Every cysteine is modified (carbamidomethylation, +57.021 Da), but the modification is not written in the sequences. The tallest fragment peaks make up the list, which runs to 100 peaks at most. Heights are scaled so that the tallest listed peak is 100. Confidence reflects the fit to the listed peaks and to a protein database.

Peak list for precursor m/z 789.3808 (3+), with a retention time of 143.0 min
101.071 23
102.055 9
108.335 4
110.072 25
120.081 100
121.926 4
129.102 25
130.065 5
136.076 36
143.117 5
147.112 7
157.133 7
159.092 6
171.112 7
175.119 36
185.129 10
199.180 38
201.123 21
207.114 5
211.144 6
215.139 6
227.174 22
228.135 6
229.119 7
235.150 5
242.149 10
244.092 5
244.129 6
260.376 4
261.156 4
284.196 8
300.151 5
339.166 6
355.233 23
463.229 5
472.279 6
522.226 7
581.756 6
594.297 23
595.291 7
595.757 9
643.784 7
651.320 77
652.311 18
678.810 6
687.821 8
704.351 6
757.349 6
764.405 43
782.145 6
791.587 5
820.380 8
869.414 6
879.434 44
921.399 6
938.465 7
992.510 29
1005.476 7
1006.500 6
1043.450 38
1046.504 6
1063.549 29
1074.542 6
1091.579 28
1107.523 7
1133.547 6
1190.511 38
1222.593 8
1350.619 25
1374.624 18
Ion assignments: 102.055 is imm(E); 120.081 is imm(F); 143.117 is int. LG-CO; 157.133 is int. LA-CO; 171.112 is int. LG; 175.119 is y1+; 185.129 is int. LA; 201.123 is int. LD-CO; 228.135 is int. LGG; 229.119 is int. LD; 244.092 is int. EN; 522.226 is b10++; 594.297 is y5+; 595.757 is b11++; 643.784 is b12-NH3++; 651.320 is y6+; 652.311 is b12++; 678.810 is b13-H2O++; 687.821 is b13++; 757.349 is b7+; 764.405 is y7+; 879.434 is y8+; 992.510 is y9+; 1043.450 is b10+; 1046.504 is y20-NH3++; 1063.549 is y10+; 1190.511 is b11+; 1374.624 is b13+
Peptide: RTPDGTENGDFLALDLGGTNFR (confidence 90%)
Mods: none
Explained intensity: 58%
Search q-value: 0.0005
Protein match: Hexokinase-1 (HK1, P19367)
Neutral mass: 2365.121 Da

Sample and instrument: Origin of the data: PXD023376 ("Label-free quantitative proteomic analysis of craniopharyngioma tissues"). Species: Homo sapiens. Experimental condition: material: tumor tissue; clinical group: papillary craniopharyngioma. The protein sample was treated with trypsin for digestion. Instrument = Q Exactive Plus; fragmentation = HCD.